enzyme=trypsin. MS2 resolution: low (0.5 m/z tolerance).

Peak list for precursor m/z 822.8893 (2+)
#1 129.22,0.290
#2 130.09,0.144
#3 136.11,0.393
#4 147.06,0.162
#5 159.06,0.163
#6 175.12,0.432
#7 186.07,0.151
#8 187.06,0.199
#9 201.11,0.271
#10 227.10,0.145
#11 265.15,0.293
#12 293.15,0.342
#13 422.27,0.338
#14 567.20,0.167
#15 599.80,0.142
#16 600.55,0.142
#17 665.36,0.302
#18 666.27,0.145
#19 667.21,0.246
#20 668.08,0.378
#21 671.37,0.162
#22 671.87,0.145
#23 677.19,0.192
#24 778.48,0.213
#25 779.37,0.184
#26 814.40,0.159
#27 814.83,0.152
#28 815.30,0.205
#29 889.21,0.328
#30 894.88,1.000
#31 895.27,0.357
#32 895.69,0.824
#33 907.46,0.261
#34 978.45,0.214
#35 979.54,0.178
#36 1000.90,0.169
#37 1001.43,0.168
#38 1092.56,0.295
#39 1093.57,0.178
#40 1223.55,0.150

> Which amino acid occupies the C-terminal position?
R (arginine).

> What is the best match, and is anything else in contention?
YEEMNAEISQFKR
Confidence: almost certain
Alternatives: nothing close

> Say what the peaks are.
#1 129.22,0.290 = ?
#2 130.09,0.144 = ?
#3 136.11,0.393 = ?
#4 147.06,0.162 = ?
#5 159.06,0.163 = ?
#6 175.12,0.432 = y1
#7 186.07,0.151 = ?
#8 187.06,0.199 = ?
#9 201.11,0.271 = ?
#10 227.10,0.145 = ?
#11 265.15,0.293 = a2
#12 293.15,0.342 = b2
#13 422.27,0.338 = b3
#14 567.20,0.167 = ?
#15 599.80,0.142 = ?
#16 600.55,0.142 = ?
#17 665.36,0.302 = y5
#18 666.27,0.145 = y5 M+1
#19 667.21,0.246 = b5
#20 668.08,0.378 = ?
#21 671.37,0.162 = ?
#22 671.87,0.145 = ?
#23 677.19,0.192 = ?
#24 778.48,0.213 = y6
#25 779.37,0.184 = ?
#26 814.40,0.159 = ?
#27 814.83,0.152 = precursor-NH3(2+)
#28 815.30,0.205 = ?
#29 889.21,0.328 = ?
#30 894.88,1.000 = ?
#31 895.27,0.357 = ?
#32 895.69,0.824 = ?
#33 907.46,0.261 = y7
#34 978.45,0.214 = y8
#35 979.54,0.178 = ?
#36 1000.90,0.169 = ?
#37 1001.43,0.168 = ?
#38 1092.56,0.295 = y9
#39 1093.57,0.178 = y9 M+1
#40 1223.55,0.150 = y10

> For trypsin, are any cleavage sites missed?
The count is 1, after K12.

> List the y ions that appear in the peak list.
y1, y5, y6, y7, y8, y9 and y10.

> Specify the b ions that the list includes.
b2, b3 and b5.